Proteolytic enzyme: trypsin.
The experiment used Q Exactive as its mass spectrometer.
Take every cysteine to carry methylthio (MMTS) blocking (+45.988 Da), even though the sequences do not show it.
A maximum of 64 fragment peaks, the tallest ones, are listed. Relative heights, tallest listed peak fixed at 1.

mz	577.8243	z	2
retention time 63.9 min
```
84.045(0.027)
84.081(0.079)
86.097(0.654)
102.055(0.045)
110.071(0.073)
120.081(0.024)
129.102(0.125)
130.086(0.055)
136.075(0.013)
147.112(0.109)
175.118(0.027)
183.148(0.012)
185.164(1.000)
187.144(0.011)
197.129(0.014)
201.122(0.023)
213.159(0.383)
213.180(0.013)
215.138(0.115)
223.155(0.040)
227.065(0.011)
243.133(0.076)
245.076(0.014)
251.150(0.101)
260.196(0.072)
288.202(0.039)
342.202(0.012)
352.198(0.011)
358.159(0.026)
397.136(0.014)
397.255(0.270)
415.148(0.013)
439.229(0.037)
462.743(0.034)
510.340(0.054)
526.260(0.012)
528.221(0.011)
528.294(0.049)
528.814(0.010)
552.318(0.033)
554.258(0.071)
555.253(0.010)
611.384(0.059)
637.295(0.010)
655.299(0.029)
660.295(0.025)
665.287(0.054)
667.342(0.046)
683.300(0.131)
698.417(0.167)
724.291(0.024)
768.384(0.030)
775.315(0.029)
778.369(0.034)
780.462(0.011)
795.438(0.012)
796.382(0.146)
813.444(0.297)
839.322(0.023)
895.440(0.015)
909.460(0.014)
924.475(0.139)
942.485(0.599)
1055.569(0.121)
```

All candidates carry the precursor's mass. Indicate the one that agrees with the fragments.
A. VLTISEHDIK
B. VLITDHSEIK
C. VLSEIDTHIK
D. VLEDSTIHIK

Candidate D. b and y ions matched in the spectrum: 7 for A, 7 for B, 8 for C and 12 for D.

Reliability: almost certain
Interpreted peaks: 185.16 = a(2); 86.10 = imm(L/I); 942.49 = y(8); 213.16 = b(2); 813.44 = y(7); 397.26 = y(3); 698.42 = y(6); 924.48 = y(8)-H2O; 129.10 = y(1)-H2O; 1055.57 = y(9); 215.14 = int(TI); 147.11 = y(1); 251.15 = int(IH); 84.08 = imm(K-NH3); 243.13 = int(LE); 110.07 = imm(H); 260.20 = y(2); 611.38 = y(5); 130.09 = y(1)-NH3; 510.34 = y(4); 528.29 = y(9)²⁺; 102.06 = imm(E); 223.16 = int(IH-CO); 439.23 = int(STIH); 462.74 = y(8)-H2O²⁺; 84.05 = imm(E-H2O); 358.16 = int(LED); 245.08 = int(ED); 197.13 = int(TI-H2O); 342.20 = b(3); 795.44 = y(7)-H2O; 187.14 = int(TI-CO); 352.20 = int(TIH); 227.07 = int(ED-H2O)